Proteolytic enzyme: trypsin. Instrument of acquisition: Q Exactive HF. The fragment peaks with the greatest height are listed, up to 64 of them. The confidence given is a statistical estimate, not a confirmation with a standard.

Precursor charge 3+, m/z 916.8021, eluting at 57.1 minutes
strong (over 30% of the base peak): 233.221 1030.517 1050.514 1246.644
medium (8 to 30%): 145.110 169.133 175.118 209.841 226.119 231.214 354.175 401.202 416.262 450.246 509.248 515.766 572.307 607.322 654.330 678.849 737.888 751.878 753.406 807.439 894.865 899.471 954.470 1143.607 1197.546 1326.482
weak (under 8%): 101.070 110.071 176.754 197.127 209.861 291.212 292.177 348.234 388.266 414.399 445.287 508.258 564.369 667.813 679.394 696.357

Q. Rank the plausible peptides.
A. [iTRAQ4plex]-FK[iTRAQ4plex]DGYMISSGQPVNEYIDAAVR - 99%

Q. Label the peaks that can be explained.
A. 175.12 y1, 416.26 y4, 807.44 y7, 1050.51 y9, 1246.64 y11, 292.18 b1, 564.37 b2, 679.39 b3, 899.47 b5, 450.25 b5^2+, 1030.52 b6, 515.77 b6^2+, 1143.61 b7, 572.31 b7^2+, 751.88 b11^2+, 607.32 b8-NH3^2+, 678.85 b10-H2O^2+, 169.13 int PV-CO, 197.13 int PV, 226.12 int QP, 101.07 Imm-Q, 145.11 intact tag

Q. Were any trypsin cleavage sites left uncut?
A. 1 altogether: after K2.

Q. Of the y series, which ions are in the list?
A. y1, y4, y7, y9 and y11.

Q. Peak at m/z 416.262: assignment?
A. The peak at m/z 416.262 is the ion y4, which here means the last 4 residues (AAVR), charge 1+.

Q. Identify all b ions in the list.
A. b1, b2, b3, b5, b6, b7 and b11.